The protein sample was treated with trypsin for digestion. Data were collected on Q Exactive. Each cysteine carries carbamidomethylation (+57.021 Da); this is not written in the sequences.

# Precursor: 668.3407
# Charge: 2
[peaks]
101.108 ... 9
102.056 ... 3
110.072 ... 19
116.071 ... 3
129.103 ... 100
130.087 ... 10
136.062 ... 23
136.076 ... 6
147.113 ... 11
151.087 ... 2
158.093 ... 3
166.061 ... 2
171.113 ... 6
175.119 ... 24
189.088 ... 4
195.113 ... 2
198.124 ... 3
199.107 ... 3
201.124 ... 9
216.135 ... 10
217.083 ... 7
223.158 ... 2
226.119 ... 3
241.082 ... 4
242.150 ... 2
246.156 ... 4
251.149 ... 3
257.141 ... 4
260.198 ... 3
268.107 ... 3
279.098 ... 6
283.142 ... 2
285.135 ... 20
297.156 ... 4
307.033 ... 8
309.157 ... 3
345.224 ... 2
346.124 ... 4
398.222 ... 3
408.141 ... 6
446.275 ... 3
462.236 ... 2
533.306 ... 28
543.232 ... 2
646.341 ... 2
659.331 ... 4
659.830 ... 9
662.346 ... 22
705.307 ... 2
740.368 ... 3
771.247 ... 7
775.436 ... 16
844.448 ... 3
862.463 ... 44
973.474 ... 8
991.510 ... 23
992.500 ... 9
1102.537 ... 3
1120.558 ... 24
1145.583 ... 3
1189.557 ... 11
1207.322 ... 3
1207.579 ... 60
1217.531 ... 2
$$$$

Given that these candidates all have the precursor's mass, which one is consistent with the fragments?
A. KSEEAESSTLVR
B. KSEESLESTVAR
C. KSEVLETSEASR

Pick B, KSEESLESTVAR.

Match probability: 0.99
Peaks accounted for:
  101.108 a1
  102.056 imm(E)
  158.093 y1-NH3
  171.113 int(VA)
  175.119 y1
  189.088 int(ST)
  198.124 b2-H2O
  199.107 b2-NH3
  201.124 int(SL)
  216.135 b2
  217.083 int(SE)
  246.156 y2
  345.224 y3
  346.124 int(SEE)
  446.275 y4
  533.306 y5
  543.232 b5-H2O
  659.331 p-H2O++
  659.830 p-NH3++
  662.346 y6
  775.436 y7
  844.448 y8-H2O
  862.463 y8
  991.510 y9
  1102.537 y10-H2O
  1120.558 y10
  1189.557 y11-H2O
  1207.579 y11